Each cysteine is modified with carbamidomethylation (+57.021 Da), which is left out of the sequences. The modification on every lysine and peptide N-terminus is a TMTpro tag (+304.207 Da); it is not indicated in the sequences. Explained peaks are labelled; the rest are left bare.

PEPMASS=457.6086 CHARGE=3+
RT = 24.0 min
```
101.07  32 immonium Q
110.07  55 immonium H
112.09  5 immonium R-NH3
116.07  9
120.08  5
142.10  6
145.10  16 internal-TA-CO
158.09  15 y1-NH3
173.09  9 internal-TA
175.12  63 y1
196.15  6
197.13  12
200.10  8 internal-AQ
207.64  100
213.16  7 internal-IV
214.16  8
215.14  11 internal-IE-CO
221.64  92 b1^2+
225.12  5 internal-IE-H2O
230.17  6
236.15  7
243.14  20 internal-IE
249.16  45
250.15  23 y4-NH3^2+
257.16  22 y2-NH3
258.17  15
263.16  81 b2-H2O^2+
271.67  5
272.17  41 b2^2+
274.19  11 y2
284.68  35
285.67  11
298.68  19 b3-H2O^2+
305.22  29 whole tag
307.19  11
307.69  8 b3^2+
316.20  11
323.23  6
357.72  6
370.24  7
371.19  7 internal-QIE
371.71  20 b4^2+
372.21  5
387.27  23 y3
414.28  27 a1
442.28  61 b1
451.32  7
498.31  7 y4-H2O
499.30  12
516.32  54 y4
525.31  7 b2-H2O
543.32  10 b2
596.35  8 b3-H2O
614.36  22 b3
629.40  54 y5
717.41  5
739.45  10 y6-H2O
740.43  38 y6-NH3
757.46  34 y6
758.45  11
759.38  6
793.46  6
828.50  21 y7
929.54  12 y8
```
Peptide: HTAQIEIVR
Posterior probability: 0.99
Mods: only the fixed ones
Molecular formula: C54[13C]7H104N16[15N]2O17
Calculated mass: 1369.8002 Da
Error: +2.7 ppm
Explained intensity: 73%
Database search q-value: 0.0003
Precursor neutral mass: 1369.804 Da

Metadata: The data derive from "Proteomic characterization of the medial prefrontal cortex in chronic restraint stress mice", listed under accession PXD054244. Organism of origin: Mus musculus. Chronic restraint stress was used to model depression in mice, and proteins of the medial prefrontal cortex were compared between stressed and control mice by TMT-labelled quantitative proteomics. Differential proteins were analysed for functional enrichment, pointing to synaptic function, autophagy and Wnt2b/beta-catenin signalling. Recorded for this sample: material: medial prefrontal cortex. Digestion: trypsin. Mass spectrometer: Orbitrap Fusion Lumos.